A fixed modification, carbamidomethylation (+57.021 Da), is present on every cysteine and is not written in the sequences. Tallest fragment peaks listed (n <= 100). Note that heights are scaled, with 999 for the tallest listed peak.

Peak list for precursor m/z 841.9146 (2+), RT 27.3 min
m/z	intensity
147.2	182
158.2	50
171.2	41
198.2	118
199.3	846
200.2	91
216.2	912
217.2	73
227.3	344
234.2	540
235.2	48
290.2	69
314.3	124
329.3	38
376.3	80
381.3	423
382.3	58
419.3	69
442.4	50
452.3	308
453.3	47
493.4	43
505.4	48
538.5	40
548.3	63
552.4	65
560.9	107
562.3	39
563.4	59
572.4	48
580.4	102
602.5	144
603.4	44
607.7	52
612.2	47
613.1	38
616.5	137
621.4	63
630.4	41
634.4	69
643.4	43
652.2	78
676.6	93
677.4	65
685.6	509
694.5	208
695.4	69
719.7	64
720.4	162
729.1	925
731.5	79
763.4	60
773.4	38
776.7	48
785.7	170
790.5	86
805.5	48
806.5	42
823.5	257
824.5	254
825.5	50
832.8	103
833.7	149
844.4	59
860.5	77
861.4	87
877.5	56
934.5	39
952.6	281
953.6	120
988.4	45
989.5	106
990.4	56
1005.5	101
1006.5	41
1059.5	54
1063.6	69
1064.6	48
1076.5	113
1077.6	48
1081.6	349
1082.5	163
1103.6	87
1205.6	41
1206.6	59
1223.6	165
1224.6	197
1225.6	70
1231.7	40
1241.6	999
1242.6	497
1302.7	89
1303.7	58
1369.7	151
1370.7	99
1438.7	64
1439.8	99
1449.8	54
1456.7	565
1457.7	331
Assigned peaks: y10+ = 1241.6, y12++ = 729.1, y2-H2O+ = 216.2, a2+ = 199.3, y12+ = 1456.7, y2+ = 234.2, y11++ = 685.6, y10+ iso1 = 1242.6, y3+ = 381.3, y9+ = 1081.6, b2+ = 227.3, y12+ iso1 = 1457.7, y4+ = 452.3, y8+ = 952.6, y7+ = 823.5, y6+ = 694.5, y10-NH3+ = 1224.6, y1+ = 147.2, y13++ = 785.7, y10-H2O+ = 1223.6, y9+ iso1 = 1082.5, y11+ = 1369.7, b5+ = 602.5, b10++ = 616.5, b3+ = 314.3, y8+ iso1 = 953.6, b8+ = 989.5, prec-H2O++ = 832.8, y5+ = 580.4, y11+ iso1 = 1370.7, y12-NH3+ = 1439.8, b11+ = 1302.7, b9+ = 1103.6, b6+ = 731.5, b7+ = 860.5, y10-NH3+ iso1 = 1225.6, y9-H2O+ = 1063.6, y6+ iso1 = 695.4, y12-H2O+ = 1438.7, y10++ = 621.4, y5-NH3+ = 563.4, y3+ iso1 = 382.3, b11+ iso1 = 1303.7, b8+ iso1 = 990.4, b12+ = 1449.8, b4+ = 442.4, y7-H2O+ = 805.5, y4+ iso1 = 453.3, b5+ iso1 = 603.4, b10+ = 1231.7, y8-H2O+ = 934.5
First choice: LISKCEEENQAFSK
Match confidence: 0.99
Lower-ranked matches: n/a
Share of listed intensity explained: 77%
Cleavages seen: 13 of 13
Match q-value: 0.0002
Source protein: 73 kDa paraflagellar rod protein (PFRC, Q26789)
Protein positions: 237-250
Order not shown by the fragments: none

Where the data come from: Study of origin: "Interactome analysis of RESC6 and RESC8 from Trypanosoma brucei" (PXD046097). The specimen is from Trypanosoma brucei. The sample: strain: procyclic form 29-13; material: mitochondrial extract; extract: streptavidin pulldown of biotinylated proteins; genotype: RESC8-TurboID, RESC14 RNAi. Protease used: trypsin. Fragmentation was carried out by HCD, with Orbitrap Fusion Lumos as the instrument. The fragment scans are low resolution (about ±0.5 m/z).